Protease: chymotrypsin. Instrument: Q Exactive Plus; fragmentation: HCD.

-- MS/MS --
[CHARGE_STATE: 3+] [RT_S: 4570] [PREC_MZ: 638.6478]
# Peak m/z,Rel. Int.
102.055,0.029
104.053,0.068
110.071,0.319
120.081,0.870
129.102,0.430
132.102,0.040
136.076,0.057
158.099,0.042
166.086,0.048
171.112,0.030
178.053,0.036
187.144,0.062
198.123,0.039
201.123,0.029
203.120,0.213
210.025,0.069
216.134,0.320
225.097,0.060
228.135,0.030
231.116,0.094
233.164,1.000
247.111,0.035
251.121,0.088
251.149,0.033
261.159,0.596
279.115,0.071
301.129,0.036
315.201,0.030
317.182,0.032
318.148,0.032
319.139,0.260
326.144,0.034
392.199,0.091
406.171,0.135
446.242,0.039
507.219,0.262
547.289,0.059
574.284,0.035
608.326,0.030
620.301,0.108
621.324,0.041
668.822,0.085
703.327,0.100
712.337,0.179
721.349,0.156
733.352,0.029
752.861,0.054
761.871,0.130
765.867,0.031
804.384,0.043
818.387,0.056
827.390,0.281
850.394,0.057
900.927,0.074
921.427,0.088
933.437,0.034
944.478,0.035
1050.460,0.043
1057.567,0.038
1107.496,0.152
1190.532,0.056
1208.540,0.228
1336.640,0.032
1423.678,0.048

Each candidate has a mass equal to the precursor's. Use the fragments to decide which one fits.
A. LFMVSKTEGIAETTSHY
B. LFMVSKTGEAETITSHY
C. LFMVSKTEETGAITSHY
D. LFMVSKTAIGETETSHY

B
In terms of matched b and y ions, the counts are 15 for A, 19 for B, 15 for C and 14 for D.

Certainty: 99%
Peak assignments:
| m/z | ion |
|---|---|
| 102.055 | immonium E |
| 104.053 | immonium M |
| 110.071 | immonium H |
| 120.081 | immonium F |
| 136.076 | immonium Y |
| 198.123 | int SK-H2O |
| 203.120 | int MV-CO |
| 216.134 | int SK |
| 225.097 | int SH |
| 231.116 | int MV |
| 233.164 | a2 |
| 251.121 | int FM-CO |
| 261.159 | b2 |
| 279.115 | int FM |
| 301.129 | y2-H2O |
| 315.201 | int VSK |
| 317.182 | int SKT |
| 318.148 | int MVS |
| 319.139 | y2 |
| 326.144 | int TSH |
| 392.199 | b3 |
| 406.171 | y3 |
| 446.242 | int MVSK |
| 507.219 | y4 |
| 620.301 | y5 |
| 668.822 | y12^2+ |
| 712.337 | y13^2+ |
| 721.349 | y6 |
| 752.861 | y14-H2O^2+ |
| 761.871 | y14^2+ |
| 818.387 | y15-H2O^2+ |
| 827.390 | y15^2+ |
| 850.394 | y7 |
| 900.927 | y16^2+ |
| 921.427 | y8 |
| 1050.460 | y9 |
| 1107.496 | y10 |
| 1190.532 | y11-H2O |
| 1208.540 | y11 |
| 1336.640 | y12 |
| 1423.678 | y13 |